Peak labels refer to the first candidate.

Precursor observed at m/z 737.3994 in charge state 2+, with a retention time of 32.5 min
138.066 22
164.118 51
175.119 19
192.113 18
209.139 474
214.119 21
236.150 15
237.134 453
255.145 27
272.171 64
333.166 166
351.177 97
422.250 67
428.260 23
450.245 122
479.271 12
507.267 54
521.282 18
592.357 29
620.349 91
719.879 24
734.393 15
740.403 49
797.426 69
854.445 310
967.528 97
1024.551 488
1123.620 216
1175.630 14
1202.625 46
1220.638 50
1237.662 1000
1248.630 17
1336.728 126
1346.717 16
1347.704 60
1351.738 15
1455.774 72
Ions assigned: 175.119: y1, 272.171: y2, 428.260: y4, 740.403: y7, 797.426: y8, 854.445: y9, 967.528: y10, 1024.551: y11, 1123.620: y12, 1237.662: y13, 1336.728: y14, 237.134: b2, 351.177: b3, 450.245: b4, 507.267: b5, 620.349: b6, 734.393: b8, 1202.625: b13, 255.145: y2-NH3, 1220.638: y13-NH3, 333.166: b3-H2O, 209.139: a2, 422.250: a4, 479.271: a5, 592.357: a6, 214.119: int VN
Proposed sequence: HVNVGLGGPTNGVPR
Estimated confidence: 0.99
Alternative assignments: none close
Elemental formula: C63H104N22O19
Calculated mass: 1472.7848 Da
Precursor error: -0.4 ppm
Share of listed intensity explained: 92%
Cleavages seen: 11 of 14
Source protein: Formate--tetrahydrofolate ligase (fhs, Q99TD2)
Residues: 176-190
Order not fixed by the main ion series: P9-N11, G12-V13

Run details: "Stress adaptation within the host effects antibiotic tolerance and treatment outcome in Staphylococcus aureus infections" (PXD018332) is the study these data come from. Sampled organism(s): Staphylococcus aureus. Sample details: extract: insoluble protein fraction, trypsin digest. The proteins underwent trypsin digestion. The experiment used Q Exactive as its mass spectrometer.